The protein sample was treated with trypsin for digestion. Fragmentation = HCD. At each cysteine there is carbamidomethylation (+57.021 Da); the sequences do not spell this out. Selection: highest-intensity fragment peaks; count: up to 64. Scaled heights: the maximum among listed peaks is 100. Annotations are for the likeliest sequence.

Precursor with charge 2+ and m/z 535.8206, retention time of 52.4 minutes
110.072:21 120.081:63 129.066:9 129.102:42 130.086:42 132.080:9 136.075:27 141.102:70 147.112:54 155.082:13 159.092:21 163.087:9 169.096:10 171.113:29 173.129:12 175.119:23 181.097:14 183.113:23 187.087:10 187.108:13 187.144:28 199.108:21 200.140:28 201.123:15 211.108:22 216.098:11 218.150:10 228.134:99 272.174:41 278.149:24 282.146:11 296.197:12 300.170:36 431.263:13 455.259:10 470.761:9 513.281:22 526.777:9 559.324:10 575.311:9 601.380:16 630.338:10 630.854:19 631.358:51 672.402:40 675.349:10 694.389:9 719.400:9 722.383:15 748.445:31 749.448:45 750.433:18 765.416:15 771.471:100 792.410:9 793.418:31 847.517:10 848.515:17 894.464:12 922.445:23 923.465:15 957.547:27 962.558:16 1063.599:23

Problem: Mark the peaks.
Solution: y7 771.471; y1 147.112; y1-NH3 130.086; y1-H2O 129.102; a2 272.174; y6 672.402; b2 300.170; y2-H2O 200.140; y8 957.547; immonium W 159.092; y2-NH3 201.123; y4 431.263; y2 218.150; int(VLQN) 455.259; y5 559.324; y8-NH3(2+) 470.761

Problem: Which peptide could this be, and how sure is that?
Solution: IWVLQNVAK
Certainty: 99%

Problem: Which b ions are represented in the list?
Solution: b2.

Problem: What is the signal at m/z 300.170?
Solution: At m/z 300.170: b2, corresponding to the first 2 residues (IW), charge 1+.

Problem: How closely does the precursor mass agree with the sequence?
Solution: With a calculated m/z of 535.8215, the error comes to -1.6 ppm.